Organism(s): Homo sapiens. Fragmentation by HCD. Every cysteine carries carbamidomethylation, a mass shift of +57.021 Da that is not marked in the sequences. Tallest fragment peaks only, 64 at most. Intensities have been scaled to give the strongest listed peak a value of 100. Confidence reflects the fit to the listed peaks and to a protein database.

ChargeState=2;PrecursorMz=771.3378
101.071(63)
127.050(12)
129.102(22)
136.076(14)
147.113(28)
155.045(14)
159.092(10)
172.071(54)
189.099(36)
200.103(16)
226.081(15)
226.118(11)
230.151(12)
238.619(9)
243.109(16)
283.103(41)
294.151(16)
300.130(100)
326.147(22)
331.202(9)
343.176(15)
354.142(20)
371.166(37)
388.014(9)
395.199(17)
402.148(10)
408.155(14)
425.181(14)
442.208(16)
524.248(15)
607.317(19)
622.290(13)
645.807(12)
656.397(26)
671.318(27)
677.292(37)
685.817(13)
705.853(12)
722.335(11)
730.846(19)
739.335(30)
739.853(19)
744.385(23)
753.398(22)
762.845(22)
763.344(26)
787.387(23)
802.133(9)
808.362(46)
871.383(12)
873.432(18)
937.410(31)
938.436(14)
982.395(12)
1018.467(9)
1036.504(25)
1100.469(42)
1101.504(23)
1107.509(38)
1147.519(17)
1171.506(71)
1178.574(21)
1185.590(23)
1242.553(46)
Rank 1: GNQAAYEHFETM(ox)K [high]
Modifications: oxidation on M12 | Formula: C66H96N18O23S | Backbone bonds with an ion: 11 of 12
Ion assignments: 101.071 imm(Q), 129.102 y1-H2O, 136.076 imm(Y), 147.113 y1, 155.045 b2-NH3, 172.071 b2, 200.103 internal-QA, 230.151 y2-CH4SO, 243.109 internal-NQ, 283.103 b3-NH3, 294.151 y2, 300.130 b3, 331.202 y3-CH4SO, 343.176 a4, 354.142 b4-NH3, 371.166 b4, 395.199 y3, 425.181 b5-NH3, 442.208 b5, 524.248 y4, 671.318 y5, 677.292 y11-NH3 2+, 685.817 y11 2+, 808.362 y6, 871.383 b8, 937.410 y7, 1100.469 y8, 1107.509 y9-CH4SO, 1171.506 y9, 1242.553 y10